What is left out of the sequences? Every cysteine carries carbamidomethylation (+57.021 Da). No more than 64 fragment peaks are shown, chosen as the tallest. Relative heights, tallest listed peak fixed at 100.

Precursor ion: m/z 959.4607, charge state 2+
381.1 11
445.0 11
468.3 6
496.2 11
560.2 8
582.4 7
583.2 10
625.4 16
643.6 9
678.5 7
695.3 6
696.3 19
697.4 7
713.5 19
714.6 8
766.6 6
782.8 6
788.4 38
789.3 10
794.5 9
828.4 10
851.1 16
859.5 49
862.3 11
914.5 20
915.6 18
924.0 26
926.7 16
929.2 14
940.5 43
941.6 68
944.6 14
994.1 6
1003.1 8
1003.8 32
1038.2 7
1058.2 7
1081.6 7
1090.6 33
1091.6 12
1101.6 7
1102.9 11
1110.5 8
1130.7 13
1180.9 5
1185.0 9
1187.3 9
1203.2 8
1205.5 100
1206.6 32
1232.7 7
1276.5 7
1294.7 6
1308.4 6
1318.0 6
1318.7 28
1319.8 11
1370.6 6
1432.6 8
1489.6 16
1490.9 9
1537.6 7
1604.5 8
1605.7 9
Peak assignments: 381.1 is y3 +SLR[+6.0201]; 496.2 is y4 +D; 625.4 is y5 +E; 788.4 is y6 +Y; 1003.8 is y8 +SQ; 1090.6 is y9 +S; 1205.5 is y10 +D; 1318.7 is y11 +I; 1432.6 is y12 +N; 1489.6 is y13 +G; 859.5 is y15^2 +LD; 713.5 is b7; 828.4 is b8 +D; 1130.7 is b11 +SSQ; 1537.6 is b14 +YED; 468.3 is b5-18; 582.4 is b6-18; 583.2 is b6-17; 695.3 is b7-18; 696.3 is b7-17; 1276.5 is b12-17; 697.4 is b7-17+i; 714.6 is b7+i; 789.3 is y6+i; 1091.6 is y9+i; 1206.6 is y10+i; 1319.8 is y11+i
Suggested sequence: SLLDGNIDSSQYEDSLR[+6.0201] 99%
Modified residues: a heavy SILAC label on R17 | Chemical formula: C73[13C]6H126N22O33 | Theoretical neutral mass: 1916.9059 Da | Error: +0.5 ppm | Cleavages seen: 11 of 16 | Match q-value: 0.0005 | Source protein: Paired amphipathic helix protein Sin3a (SIN3A, Q96ST3) | Position in protein: 968-984 | Taxon: Homo sapiens | Measured neutral mass: 1916.907 Da

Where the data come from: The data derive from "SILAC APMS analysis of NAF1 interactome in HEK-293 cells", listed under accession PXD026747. Organism: Homo sapiens. Experimental condition: strain: Flp-In T-REx 293; material: cells; time: 3 h induction. The proteins had been digested by trypsin. Analysis was carried out on LTQ Orbitrap Elite. Fragment m/z values are accurate only to about 0.5.